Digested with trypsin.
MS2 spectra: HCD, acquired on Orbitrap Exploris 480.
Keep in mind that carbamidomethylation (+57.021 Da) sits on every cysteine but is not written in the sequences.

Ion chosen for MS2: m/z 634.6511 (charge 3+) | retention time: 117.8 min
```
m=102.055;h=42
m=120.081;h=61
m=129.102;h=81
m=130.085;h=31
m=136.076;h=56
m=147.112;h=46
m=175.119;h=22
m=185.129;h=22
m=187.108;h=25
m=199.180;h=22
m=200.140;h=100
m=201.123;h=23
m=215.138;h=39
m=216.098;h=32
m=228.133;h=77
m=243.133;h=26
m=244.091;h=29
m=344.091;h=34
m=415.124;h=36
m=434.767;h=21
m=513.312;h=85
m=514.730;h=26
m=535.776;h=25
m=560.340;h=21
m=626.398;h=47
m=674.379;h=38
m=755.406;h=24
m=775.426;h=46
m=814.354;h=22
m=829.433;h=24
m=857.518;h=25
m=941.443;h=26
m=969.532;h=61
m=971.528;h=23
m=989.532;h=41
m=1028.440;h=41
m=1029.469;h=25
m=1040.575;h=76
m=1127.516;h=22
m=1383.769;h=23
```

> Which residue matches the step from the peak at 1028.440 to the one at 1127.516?
The match is valine (V): gap 99.076, residue mass 99.068.

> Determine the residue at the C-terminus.
It is lysine (K).

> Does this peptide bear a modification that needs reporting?
No, nothing to report.

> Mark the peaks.
147.11 [y1], 560.34 [y5], 674.38 [y6], 775.43 [y7], 989.53 [y9], 228.13 [b2], 814.35 [b7], 1028.44 [b9], 514.73 [b9++], 1127.52 [b10], 129.10 [y1-H2O], 130.09 [y1-NH3], 971.53 [y9-H2O], 200.14 [a2]

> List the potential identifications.
NLCHSTTVDVTNVSQVK
Posterior probability: 99%
Competing matches: none
Likely interfering peptide: NLADDILPQLR (2+, m/z 634.35): 175.12 [y1], 513.31 [y4], 626.40 [y5], 969.53 [y8], 1040.58 [y9]